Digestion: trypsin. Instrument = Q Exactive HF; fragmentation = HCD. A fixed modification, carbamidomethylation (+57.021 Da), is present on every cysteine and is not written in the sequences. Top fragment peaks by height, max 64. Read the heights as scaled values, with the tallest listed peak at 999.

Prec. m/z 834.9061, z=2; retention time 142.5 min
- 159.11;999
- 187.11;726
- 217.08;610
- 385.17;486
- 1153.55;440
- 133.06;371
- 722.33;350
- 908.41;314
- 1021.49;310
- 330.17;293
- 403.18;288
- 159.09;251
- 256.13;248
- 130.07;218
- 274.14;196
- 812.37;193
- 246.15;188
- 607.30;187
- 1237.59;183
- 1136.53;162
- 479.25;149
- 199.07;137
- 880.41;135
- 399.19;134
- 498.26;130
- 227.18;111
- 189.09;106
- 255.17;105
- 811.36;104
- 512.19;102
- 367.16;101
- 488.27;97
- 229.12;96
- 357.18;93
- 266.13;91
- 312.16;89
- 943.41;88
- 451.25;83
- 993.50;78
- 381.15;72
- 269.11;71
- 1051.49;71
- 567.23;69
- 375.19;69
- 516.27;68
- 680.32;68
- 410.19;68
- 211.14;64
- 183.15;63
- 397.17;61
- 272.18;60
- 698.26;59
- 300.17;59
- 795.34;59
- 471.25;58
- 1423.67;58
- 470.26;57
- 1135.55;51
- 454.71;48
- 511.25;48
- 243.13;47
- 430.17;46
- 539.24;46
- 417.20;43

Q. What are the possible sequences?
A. SVSELPIMHQDWLN (confidence 99%)

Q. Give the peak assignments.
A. 133.06 is y1 | 246.15 is y2 | 812.37 is y6 | 943.41 is y7 | 1153.55 is y9 | 187.11 is b2 | 274.14 is b3 | 403.18 is b4 | 516.27 is b5 | 1237.59 is b11 | 1423.67 is b12 | 229.12 is y2-NH3 | 795.34 is y6-NH3 | 1136.53 is y9-NH3 | 256.13 is b3-H2O | 385.17 is b4-H2O | 498.26 is b5-H2O | 159.11 is a2 | 375.19 is a4 | 488.27 is a5 | 183.15 is int. LP-CO | 189.09 is int. SE-CO | 199.07 is int. SE-H2O | 211.14 is int. LP | 217.08 is int. SE | 243.13 is int. EL | 266.13 is int. HQ | 269.11 is int. MH | 272.18 is int. WL-CO | 300.17 is int. WL | 312.16 is int. SEL-H2O | 330.17 is int. SEL | 381.15 is int. HQD | 397.17 is int. MHQ | 430.17 is int. QDW | 479.25 is int. PIMH | 512.19 is int. MHQD | 567.23 is int. HQDW | 607.30 is int. PIMHQ | 722.33 is int. PIMHQD | 159.09 is imm. W

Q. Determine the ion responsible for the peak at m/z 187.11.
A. The peak at m/z 187.11 is assigned to b2, which represents the first 2 residues (SV), charge 1+.